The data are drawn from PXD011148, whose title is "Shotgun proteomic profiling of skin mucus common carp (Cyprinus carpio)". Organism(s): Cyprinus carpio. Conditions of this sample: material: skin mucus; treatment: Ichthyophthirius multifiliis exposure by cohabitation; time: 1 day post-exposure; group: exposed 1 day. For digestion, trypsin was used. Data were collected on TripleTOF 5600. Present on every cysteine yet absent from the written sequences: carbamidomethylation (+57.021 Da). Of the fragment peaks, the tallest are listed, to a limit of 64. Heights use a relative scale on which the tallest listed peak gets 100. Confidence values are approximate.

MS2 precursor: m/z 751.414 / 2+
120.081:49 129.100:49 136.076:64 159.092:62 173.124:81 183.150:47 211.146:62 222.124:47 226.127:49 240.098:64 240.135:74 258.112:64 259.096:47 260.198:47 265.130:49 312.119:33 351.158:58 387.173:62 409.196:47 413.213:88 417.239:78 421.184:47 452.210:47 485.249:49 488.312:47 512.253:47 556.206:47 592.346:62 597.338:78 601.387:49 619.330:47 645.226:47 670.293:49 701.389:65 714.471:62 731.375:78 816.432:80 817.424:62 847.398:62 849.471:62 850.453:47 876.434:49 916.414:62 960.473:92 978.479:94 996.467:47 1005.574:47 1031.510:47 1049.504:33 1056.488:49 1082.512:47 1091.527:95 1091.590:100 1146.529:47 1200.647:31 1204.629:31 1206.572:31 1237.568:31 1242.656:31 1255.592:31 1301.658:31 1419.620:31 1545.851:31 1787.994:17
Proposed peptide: [Gln->pyro-Glu]-QKQEYQILLDIK [probable, 90%]
Calculated monoisotopic mass: 1500.8188 Da
Share of listed intensity explained: 12%
Bonds covered: 5 of 11
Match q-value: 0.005
Neutral mass: 1500.813 Da
Stretches of unproven order: Q1-K2, Q3-Q6, L9-D10, I11-K12
Peak labels: 260.198 -> y2; 488.312 -> y4; 601.387 -> y5; 714.471 -> y6; 240.135 -> b2; 1242.656 -> b10; 222.124 -> b2-H2O; 136.076 -> immonium Y